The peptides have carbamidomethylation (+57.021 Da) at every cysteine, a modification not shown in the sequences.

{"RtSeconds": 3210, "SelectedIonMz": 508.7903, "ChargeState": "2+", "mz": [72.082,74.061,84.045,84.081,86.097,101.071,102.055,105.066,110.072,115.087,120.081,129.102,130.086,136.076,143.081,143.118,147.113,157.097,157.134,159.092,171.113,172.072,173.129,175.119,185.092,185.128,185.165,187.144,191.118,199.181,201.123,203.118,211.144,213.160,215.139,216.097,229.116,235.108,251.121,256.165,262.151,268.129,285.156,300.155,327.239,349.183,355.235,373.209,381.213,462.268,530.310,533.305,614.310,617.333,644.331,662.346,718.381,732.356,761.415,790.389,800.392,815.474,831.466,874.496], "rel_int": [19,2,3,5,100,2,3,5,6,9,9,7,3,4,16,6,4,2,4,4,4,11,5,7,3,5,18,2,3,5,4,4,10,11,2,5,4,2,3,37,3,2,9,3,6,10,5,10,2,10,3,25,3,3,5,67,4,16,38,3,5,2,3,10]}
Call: AALIDALSSR 99%
PTMs: none
Monoisotopic mass: 1015.5662 Da
Precursor mass error: -0.2 ppm
Intensity explained: 49%
Source protein: Bifunctional adenosylcobalamin biosynthesis protein (cobU, A0ABX6EH64)
Protein positions: 107-116
Measured neutral mass: 1015.566 Da
Marked peaks: {"86.097": "immonium L/I", "115.087": "a2", "143.081": "b2", "157.134": "int AL-CO", "173.129": "int LS-CO", "175.119": "y1", "185.128": "int AL", "201.123": "int LS", "229.116": "int ID", "256.165": "b3", "262.151": "y2", "300.155": "int IDA", "349.183": "y3", "381.213": "y7++", "462.268": "y4", "533.305": "y5", "761.415": "y7", "874.496": "y8"}

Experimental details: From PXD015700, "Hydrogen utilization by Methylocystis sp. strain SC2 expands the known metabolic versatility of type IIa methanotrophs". The specimen is from Methylocystis hydrogenophila. Experimental condition: strain: SC2; material: cells. Enzyme used for proteolysis: trypsin. Instrument for these spectra: Q Exactive.